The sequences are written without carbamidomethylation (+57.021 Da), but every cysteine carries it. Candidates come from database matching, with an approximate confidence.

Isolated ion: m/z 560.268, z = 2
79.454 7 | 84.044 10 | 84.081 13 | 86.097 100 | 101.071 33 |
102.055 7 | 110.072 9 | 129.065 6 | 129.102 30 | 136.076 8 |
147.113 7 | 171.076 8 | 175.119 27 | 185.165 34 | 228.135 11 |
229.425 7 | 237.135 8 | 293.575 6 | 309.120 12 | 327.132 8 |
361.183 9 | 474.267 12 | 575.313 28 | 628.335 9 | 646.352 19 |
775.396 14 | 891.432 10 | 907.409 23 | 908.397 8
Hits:
  ESQEATLADR	confident
PTMs: none; Intensity explained: 57%; Cleavages seen: 6 of 9; Protein match: Ubiquitin carboxyl-terminal hydrolase 47 (CELE_T05H10.1, Q22240); Protein positions: 757-766; Residues the ladder does not order: E1-Q3, A8-D9
Peak identities:
imm E-H2O: 84.044
imm L/I: 86.097
imm Q: 101.071
a1: 102.055
y1: 175.119
b3-H2O: 327.132
y3: 361.183
y4: 474.267
y5: 575.313
y6-H2O: 628.335
y6: 646.352
y7: 775.396

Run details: The sample originates from Caenorhabditis elegans. Experimental condition: material: whole animals, neuronal proteins labelled by TurboID; genotype: pan-neuronal pkc-1(A160E) gain of function; pan-neuronal TurboID; time: young adult; extract: streptavidin-enriched proteins, total peptides. The proteins underwent trypsin digestion. Acquisition details: instrument Q Exactive HF, fragmentation HCD.